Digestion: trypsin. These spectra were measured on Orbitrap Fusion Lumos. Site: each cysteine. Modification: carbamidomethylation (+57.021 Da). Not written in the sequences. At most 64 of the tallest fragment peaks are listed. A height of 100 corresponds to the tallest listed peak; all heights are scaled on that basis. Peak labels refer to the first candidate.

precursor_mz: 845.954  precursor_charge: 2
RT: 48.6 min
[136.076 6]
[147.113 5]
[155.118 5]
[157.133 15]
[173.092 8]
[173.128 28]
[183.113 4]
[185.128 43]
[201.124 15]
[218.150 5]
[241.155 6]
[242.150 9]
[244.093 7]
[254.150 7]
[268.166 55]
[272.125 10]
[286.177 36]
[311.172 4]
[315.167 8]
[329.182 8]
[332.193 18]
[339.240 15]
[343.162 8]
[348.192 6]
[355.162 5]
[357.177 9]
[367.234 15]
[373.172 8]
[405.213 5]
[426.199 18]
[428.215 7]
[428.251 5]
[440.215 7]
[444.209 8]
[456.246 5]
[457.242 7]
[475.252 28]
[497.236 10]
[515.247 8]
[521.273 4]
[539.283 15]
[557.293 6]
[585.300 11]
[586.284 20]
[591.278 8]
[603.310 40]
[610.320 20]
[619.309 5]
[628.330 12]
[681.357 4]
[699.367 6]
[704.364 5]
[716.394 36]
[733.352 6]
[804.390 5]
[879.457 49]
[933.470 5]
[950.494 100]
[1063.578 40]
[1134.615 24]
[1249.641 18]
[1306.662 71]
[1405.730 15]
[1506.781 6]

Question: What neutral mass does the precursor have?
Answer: 1689.893 Da. Working: subtract the proton mass 1.00728 from the m/z, then multiply by 2.

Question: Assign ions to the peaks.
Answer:
147.113,y1
218.150,y2
332.193,y3
475.252,y4
603.310,y5
716.394,y6
879.457,y7
950.494,y8
1063.578,y9
1134.615,y10
1249.641,y11
1306.662,y12
1405.730,y13
1506.781,y14
185.128,b2
286.177,b3
557.293,b6
628.330,b7
201.124,y2-NH3
315.167,y3-NH3
457.242,y4-H2O
585.300,y5-H2O
586.284,y5-NH3
699.367,y6-NH3
933.470,y8-NH3
268.166,b3-H2O
367.234,b4-H2O
539.283,b6-H2O
610.320,b7-H2O
157.133,a2
173.092,int(AT)
242.150,int(IQ)
244.093,int(GDA)
272.125,int(QE[+14.0157])
329.182,int(ATVG)
343.162,int(VGDA)
348.192,int(IAY)
357.177,int(GDAI)
373.172,int(TVGD)
405.213,int(YIQ)
136.076,immonium Y

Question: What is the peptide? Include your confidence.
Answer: IATVGDAIAYIQE[+14.0157]NAK
Probability: 0.90

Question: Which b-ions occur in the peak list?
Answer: b2, b3, b6 and b7.

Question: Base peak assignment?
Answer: m/z 950.494 = y8; the last 8 residues (AYIQENAK), charge 1+.

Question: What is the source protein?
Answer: Acyl carrier protein (acpP, A0A0H5AYS5), residues 63 to 78.